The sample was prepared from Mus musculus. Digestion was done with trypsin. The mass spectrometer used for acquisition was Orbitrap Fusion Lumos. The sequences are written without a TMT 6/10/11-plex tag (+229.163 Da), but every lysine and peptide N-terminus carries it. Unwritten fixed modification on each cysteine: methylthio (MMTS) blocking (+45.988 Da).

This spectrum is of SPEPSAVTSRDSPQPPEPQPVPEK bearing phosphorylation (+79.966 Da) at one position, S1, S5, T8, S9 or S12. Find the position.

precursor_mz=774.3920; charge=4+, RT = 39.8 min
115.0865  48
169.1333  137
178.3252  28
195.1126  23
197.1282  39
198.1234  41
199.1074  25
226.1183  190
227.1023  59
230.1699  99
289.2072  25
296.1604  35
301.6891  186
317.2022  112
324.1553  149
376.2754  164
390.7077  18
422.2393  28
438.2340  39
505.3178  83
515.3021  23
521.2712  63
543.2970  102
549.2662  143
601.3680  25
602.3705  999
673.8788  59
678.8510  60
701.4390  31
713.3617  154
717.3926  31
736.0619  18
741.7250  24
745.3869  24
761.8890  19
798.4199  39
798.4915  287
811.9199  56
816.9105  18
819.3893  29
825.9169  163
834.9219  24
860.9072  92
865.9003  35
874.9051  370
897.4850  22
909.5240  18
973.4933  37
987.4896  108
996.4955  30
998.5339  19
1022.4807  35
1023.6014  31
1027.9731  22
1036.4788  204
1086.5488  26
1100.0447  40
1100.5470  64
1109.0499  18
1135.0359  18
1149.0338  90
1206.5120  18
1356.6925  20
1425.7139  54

Localized to S12: SPEPSAVTSRDS[+79.9663]PQPPEPQPVPEK. The observation of b11(2+) at 678.8510 and b11 at 1356.6925 is consistent with S12 and inconsistent with S9. Judged by b11(2+) at 678.8510, b8 at 998.5339 and b11 at 1356.6925, the fit is to S12 and not to T8. With the modification on S12 there is a fit to b11(2+) at 678.8510, b6 at 798.4199 and b7 at 897.4850; with it on S5 there is not.

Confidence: 0.99
Annotated peaks: 376.2754 is y1, 505.3178 is y2, 602.3705 is y3, 301.6891 is y3(2+), 701.4390 is y4, 798.4915 is y5, 1023.6014 is y7, 673.8788 is y10(2+), 317.2022 is b1, 543.2970 is b3, 798.4199 is b6, 897.4850 is b7, 998.5339 is b8, 1356.6925 is b11, 678.8510 is b11(2+), 874.9051 is b14(2+), 1036.4788 is b17(2+), 1149.0338 is b19(2+), 909.5240 is y6-17, 996.4955 is y15-18(2+), 1425.7139 is b12-98, 713.3617 is b12-98(2+), 761.8890 is b13-98(2+), 825.9169 is b14-98(2+), 865.9003 is b14-18(2+), 987.4896 is b17-98(2+), 1027.9731 is b17-17(2+), 1100.0447 is b19-98(2+), 289.2072 is a1, 515.3021 is a3, 169.1333 is PV-28 internal, 195.1126 is PP internal, 197.1282 is PV internal, 198.1234 is PQ-28 internal, 199.1074 is PE-28 internal, 226.1183 is PQ internal, 227.1023 is PE internal, 324.1553 is PEP internal, 422.2393 is PQPV internal, 549.2662 is PQPPE internal, 230.1699 is tag ion, 1100.5470 is b19-98(2+) iso1